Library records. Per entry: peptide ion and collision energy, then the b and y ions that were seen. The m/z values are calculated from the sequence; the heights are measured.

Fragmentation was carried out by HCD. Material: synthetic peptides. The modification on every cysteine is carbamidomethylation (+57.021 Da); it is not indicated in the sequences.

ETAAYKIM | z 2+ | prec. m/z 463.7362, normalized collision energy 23
  mz 150.058 intens 6498 (y1)
  mz 231.098 intens 2300 (b2)
  mz 263.142 intens 1200 (y2)
  mz 302.135 intens 400 (b3)
  mz 313.173 intens 800 (y5++)
  mz 348.691 intens 2500 (y6++)
  mz 373.172 intens 400 (b4)
  mz 389.211 intens 300 (b7++)
  mz 391.237 intens 8500 (y3)
  mz 399.215 intens 800 (y7++)
  mz 536.235 intens 300 (b5)
  mz 554.301 intens 9999 (y4)
  mz 625.338 intens 6098 (y5)
  mz 664.330 intens 300 (b6)
  mz 696.375 intens 7499 (y6)
  mz 777.414 intens 1600 (b7)
  mz 797.423 intens 400 (y7)

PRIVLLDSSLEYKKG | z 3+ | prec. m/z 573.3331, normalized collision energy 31
  mz 204.134 intens 3000 (y2)
  mz 233.660 intens 500 (b4++)
  mz 248.150 intens 250 (y4++)
  mz 290.202 intens 1500 (b5++)
  mz 312.671 intens 500 (y5++)
  mz 332.229 intens 1500 (y3)
  mz 346.745 intens 1000 (b6++)
  mz 367.245 intens 500 (b3)
  mz 369.213 intens 1999 (y6++)
  mz 404.258 intens 4250 (b7++)
  mz 412.729 intens 1999 (y7++)
  mz 447.774 intens 750 (b8++)
  mz 456.245 intens 3501 (y8++)
  mz 466.314 intens 4751 (b4)
  mz 491.290 intens 500 (b9++)
  mz 495.293 intens 3501 (y4)
  mz 513.759 intens 1500 (y9++)
  mz 570.301 intens 750 (y10++)
  mz 579.398 intens 9999 (b5)
  mz 624.335 intens 5497 (y5)
  mz 692.482 intens 2749 (b6)
  mz 737.419 intens 3000 (y6)
  mz 807.509 intens 5248 (b7)
  mz 824.451 intens 1999 (y7)
  mz 894.541 intens 1500 (b8)
  mz 911.483 intens 2250 (y8)
  mz 981.573 intens 2250 (b9)
  mz 1026.510 intens 3000 (y9)
  mz 1139.594 intens 250 (y10)
  mz 1223.699 intens 250 (b11)

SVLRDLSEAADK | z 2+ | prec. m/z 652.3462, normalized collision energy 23
  mz 147.113 intens 9999 (y1)
  mz 187.108 intens 3300 (b2)
  mz 262.140 intens 8398 (y2)
  mz 333.177 intens 3200 (y3)
  mz 404.214 intens 7201 (y4)
  mz 456.293 intens 1100 (b4)
  mz 486.261 intens 1999 (b9++)
  mz 559.296 intens 1200 (y10++)
  mz 571.320 intens 2300 (b5)
  mz 684.404 intens 1500 (b6)
  mz 733.373 intens 1899 (y7)
  mz 771.436 intens 1200 (b7)
  mz 900.479 intens 6098 (b8)
  mz 971.516 intens 2300 (b9)
  mz 1042.553 intens 5600 (b10)
  mz 1157.580 intens 7597 (b11)

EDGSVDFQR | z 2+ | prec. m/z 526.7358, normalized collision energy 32
  mz 175.119 intens 1500 (y1)
  mz 245.077 intens 700 (b2)
  mz 303.178 intens 1200 (y2)
  mz 332.674 intens 200 (y5++)
  mz 389.130 intens 200 (b4)
  mz 450.246 intens 4199 (y3)
  mz 565.273 intens 9999 (y4)
  mz 664.341 intens 3899 (y5)
  mz 751.373 intens 1000 (y6)
  mz 808.395 intens 2700 (y7)
  mz 923.422 intens 700 (y8)

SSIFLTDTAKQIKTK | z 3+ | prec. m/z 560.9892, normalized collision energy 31
  mz 147.113 intens 1500 (y1)
  mz 175.071 intens 1400 (b2)
  mz 248.160 intens 1100 (y2)
  mz 288.155 intens 700 (b3)
  mz 376.255 intens 400 (y3)
  mz 435.224 intens 300 (b4)
  mz 459.293 intens 500 (y8++)
  mz 489.340 intens 200 (y4)
  mz 516.806 intens 600 (y9++)
  mz 567.330 intens 3200 (y10++)
  mz 617.398 intens 300 (y5)
  mz 623.872 intens 5400 (y11++)
  mz 697.406 intens 9999 (y12++)
  mz 753.948 intens 2099 (y13++)
  mz 797.464 intens 400 (y14++)
  mz 816.530 intens 200 (y7)
  mz 917.578 intens 300 (y8)
  mz 1032.605 intens 300 (y9)
  mz 1133.652 intens 600 (y10)
  mz 1246.737 intens 200 (y11)

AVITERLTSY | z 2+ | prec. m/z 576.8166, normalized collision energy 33
  mz 171.113 intens 3000 (b2)
  mz 182.081 intens 2099 (y1)
  mz 269.113 intens 1700 (y2)
  mz 284.197 intens 400 (b3)
  mz 385.245 intens 200 (b4)
  mz 491.764 intens 200 (y8++)
  mz 639.346 intens 800 (y5)
  mz 670.388 intens 700 (b6)
  mz 768.389 intens 2400 (y6)
  mz 783.472 intens 500 (b7)
  mz 869.436 intens 9999 (y7)
  mz 884.520 intens 1000 (b8)
  mz 971.552 intens 400 (b9)
  mz 982.520 intens 8300 (y8)
  mz 1081.589 intens 200 (y9)

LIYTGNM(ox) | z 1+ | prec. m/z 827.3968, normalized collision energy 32
  mz 166.053 intens 9999 (y1)
  mz 227.175 intens 6899 (b2)
  mz 280.096 intens 7001 (y2)
  mz 337.118 intens 4399 (y3)
  mz 390.239 intens 1899 (b3)
  mz 438.165 intens 6899 (y4)
  mz 601.229 intens 3601 (y5)